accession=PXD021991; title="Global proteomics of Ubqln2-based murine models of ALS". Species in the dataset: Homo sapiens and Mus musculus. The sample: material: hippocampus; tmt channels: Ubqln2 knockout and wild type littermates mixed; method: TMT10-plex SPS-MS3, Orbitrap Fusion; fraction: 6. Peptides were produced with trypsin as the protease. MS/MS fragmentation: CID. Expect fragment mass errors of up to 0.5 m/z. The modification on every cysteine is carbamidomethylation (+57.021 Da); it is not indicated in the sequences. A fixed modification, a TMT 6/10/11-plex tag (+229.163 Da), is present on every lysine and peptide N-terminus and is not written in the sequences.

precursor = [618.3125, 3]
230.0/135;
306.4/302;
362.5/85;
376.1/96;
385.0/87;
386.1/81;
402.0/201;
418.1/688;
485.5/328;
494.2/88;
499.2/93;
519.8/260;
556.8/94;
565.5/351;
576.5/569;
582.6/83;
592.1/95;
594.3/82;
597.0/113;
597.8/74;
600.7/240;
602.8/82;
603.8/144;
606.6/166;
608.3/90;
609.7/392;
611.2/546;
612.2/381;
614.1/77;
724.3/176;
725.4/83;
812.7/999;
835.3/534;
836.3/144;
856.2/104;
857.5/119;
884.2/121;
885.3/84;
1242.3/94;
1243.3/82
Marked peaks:
| m/z | ion |
|---|---|
| 230.0 | y2 +PN |
| 386.1 | y3 +R |
| 611.2 | y5 +PQ |
| 724.3 | y6 +L |
| 362.5 | y6^2+ |
| 884.2 | y7 +C |
| 499.2 | y8^2+ +L |
| 856.2 | b5 |
| 485.5 | b6^2+ +L |
| 565.5 | b7^2+ +C |
| 1242.3 | b8 +L |
| 812.7 | b11^2+ +PQR |
| 594.3 | y5-NH3 |
| 725.4 | y6 13C |
| 885.3 | y7 13C |
| 1243.3 | b8 13C |
Candidates:
  DAYYNLCLPQRPN: very strong, 99%
Modifications: only the fixed ones
Formula: C79[13C]4H126N21[15N]O24S
Matched intensity: 40%
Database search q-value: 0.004
Observed mass: 1851.916 Da
Peptide ends: one end was not made by the enzyme